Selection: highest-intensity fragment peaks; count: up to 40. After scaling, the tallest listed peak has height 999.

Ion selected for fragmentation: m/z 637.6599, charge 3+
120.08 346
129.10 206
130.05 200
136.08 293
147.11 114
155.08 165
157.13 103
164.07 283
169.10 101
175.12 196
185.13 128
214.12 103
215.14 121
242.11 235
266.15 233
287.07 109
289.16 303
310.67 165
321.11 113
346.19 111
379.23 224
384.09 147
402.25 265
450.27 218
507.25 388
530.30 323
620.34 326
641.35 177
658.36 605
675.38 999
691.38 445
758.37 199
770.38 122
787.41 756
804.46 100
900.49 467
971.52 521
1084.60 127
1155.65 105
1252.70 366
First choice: [+27.9949]-YEPGSPPALALEQQINR, fair
Observed mass: 1909.958 Da
Peak identities: 175.12: y1+, 289.16: y2+, 402.25: y3+, 530.30: y4+, 658.36: y5+, 787.41: y6+, 900.49: y7+, 971.52: y8+, 1084.60: y9+, 1155.65: y10+, 1252.70: y11+, 675.38: y12++, 321.11: b2+, 770.38: y6-NH3+, 164.07: a1+, 155.08: internal-PG, 157.13: internal-AL-CO, 169.10: internal-PA, 185.13: internal-AL, 242.11: internal-PGS, 266.15: internal-PPA, 379.23: internal-PPAL, 450.27: internal-PPALA, 507.25: internal-PGSPPA, 136.08: imm Y

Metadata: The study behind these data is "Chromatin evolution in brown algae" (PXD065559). Recorded for this sample: organism: Undaria pinnatifida; medium: Provasoli enriched seawater; extract: acid-extracted histones, in-gel trypsin digest; method: Orbitrap Astral, data-dependent acquisition. Digestion was done with trypsin. These are HCD spectra.